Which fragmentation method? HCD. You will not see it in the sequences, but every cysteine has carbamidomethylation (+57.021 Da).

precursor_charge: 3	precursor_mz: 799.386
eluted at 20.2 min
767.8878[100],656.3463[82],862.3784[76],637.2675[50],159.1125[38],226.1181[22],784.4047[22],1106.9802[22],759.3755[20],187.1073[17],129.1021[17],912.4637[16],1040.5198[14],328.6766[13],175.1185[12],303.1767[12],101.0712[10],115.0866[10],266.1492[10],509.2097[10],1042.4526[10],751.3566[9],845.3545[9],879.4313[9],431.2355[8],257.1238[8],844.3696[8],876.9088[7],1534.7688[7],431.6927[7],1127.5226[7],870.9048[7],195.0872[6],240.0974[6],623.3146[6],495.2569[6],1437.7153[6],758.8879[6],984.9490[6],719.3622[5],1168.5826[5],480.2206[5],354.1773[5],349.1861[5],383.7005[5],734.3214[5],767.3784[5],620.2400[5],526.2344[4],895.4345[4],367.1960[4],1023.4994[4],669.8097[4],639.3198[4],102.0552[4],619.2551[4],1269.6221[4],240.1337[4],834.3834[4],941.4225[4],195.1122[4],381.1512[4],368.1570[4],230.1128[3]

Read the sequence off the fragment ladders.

The precursor, m/z 799.386 with charge state 3+, has neutral mass 2395.136 Da.

In the y series, reading runs from the C-terminus and begins at water plus a proton (19.018):
y1 175.1185: +156.1007 = R
y2 303.1767: +128.0582 = Q
y3 431.2355: +128.0588 = Q
y5 656.3463: +225.1108 = a gap that may be P + Q (this step gives no order)
y6 784.4047: +128.0584 = Q
y7 912.4637: +128.0590 = Q
y8 1040.5198: +128.0561 = Q
y9 1168.5826: +128.0628 = Q
y10 1269.6221: +101.0395 = T
y12 1437.7153: +168.0932 = a gap that may be A + P (this step gives no order)
y13 1534.7688: +97.0535 = P
Beyond the last y ion, up to the whole peptide (MH+): 861.37 = unidentified residues

Starting from a proton (1.007), the b series reads from the N-terminus:
b2 195.0872: +194.0799 = a gap that may be G + H (this step gives no order)
b? 381.1512: +186.0640 = a gap that may be W, or A + D, or E + G (this step gives no order)
b? 509.2097: +128.0585 = Q
b? 637.2675: +128.0578 = Q
b? 734.3214: +97.0539 = P
b? 862.3784: +128.0570 = Q
b? 1127.5226: +265.1442 = a gap that may be H + K (this step gives no order)

Partial sequence: [gap 194.0799][gap 186.0640]QQPQP[gap 168.0932]TQQQQ[gap 225.1108]QQR.

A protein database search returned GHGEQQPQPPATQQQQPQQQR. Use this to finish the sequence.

Gap 194.0799 -> GH (194.080)
Gap 186.0640 -> GE (186.064)
Gap 168.0932 -> PA (168.090)
Gap 225.1108 -> PQ (225.111)
Calculated mass 2395.138 Da; observed 2395.136 Da.

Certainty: 99%
Fragment annotation: 101.0712 [Q immonium], 102.0552 [E immonium], 175.1185 [y_1], 195.0872 [b_2], 195.1122 [int(PP)], 226.1181 [int(QP)], 230.1128 [int(TQ)], 257.1238 [int(QQ)], 266.1492 [int(PPA)], 303.1767 [y_2], 328.6766 [y_5++], 354.1773 [int(QQP)], 367.1960 [int(PPAT)], 381.1512 [b_4], 431.2355 [y_3], 431.6927 [b_8++], 480.2206 [b_9++], 495.2569 [int(PPATQ)], 509.2097 [b_5], 619.2551 [b_6-H2O], 620.2400 [b_6-NH3], 623.3146 [int(PPATQQ)], 637.2675 [b_6], 639.3198 [y_5-NH3], 656.3463 [y_5], 669.8097 [b_13-H2O++], 719.3622 [y_12++], 734.3214 [b_7], 758.8879 [y_13-H2O++], 759.3755 [y_13-NH3++], 767.3784 [y_6-NH3], 767.8878 [y_13++], 784.4047 [y_6], 834.3834 [a_8], 844.3696 [b_8-H2O], 845.3545 [b_8-NH3], 862.3784 [b_8], 870.9048 [b_16++], 895.4345 [y_7-NH3], 912.4637 [y_7], 941.4225 [b_9-H2O], 1023.4994 [y_8-NH3], 1040.5198 [y_8], 1127.5226 [b_11], 1168.5826 [y_9], 1269.6221 [y_10], 1437.7153 [y_12], 1534.7688 [y_13]